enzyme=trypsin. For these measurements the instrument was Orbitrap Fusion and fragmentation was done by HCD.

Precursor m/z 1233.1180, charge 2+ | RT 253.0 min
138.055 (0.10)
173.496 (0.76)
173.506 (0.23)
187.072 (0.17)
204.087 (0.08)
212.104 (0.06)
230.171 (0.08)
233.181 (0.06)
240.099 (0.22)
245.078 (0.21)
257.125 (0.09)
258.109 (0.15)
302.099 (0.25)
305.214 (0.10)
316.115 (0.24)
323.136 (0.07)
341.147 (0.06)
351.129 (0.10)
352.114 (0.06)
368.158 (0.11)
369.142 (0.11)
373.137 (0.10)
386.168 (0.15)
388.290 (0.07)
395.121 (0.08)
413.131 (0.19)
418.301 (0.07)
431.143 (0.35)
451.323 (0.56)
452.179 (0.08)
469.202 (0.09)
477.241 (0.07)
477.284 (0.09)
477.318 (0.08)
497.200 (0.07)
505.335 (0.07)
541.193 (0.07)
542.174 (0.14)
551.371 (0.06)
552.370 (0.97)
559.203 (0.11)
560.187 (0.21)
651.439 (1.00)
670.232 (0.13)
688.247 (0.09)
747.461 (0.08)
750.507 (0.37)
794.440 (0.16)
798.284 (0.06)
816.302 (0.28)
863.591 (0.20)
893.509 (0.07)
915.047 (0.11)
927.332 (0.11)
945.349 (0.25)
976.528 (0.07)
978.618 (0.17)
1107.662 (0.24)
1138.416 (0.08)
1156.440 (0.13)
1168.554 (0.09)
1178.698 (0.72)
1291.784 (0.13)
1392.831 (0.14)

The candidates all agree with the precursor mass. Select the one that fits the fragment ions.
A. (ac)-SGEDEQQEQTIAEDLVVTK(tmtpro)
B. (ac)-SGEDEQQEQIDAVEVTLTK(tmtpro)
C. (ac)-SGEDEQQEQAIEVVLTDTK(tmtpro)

(ac)-SGEDEQQEQTIAEDLVVTK(tmtpro) (A).

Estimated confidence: 99%
Peaks accounted for: 451.323 y1 | 552.370 y2 | 651.439 y3 | 750.507 y4 | 863.591 y5 | 978.618 y6 | 1107.662 y7 | 1178.698 y8 | 1291.784 y9 | 1392.831 y10 | 187.072 b2 | 316.115 b3 | 431.143 b4 | 560.187 b5 | 688.247 b6 | 816.302 b7 | 945.349 b8 | 413.131 b4-H2O | 542.174 b5-H2O | 670.232 b6-H2O | 927.332 b8-H2O | 1156.440 b10-H2O | 240.099 int(EQ-H2O) | 245.078 int(ED) | 257.125 int(QQ) | 258.109 int(EQ) | 302.099 int(GED) | 368.158 int(EQQ-H2O) | 373.137 int(DEQ) | 386.168 int(EQQ) | 305.214 tag ion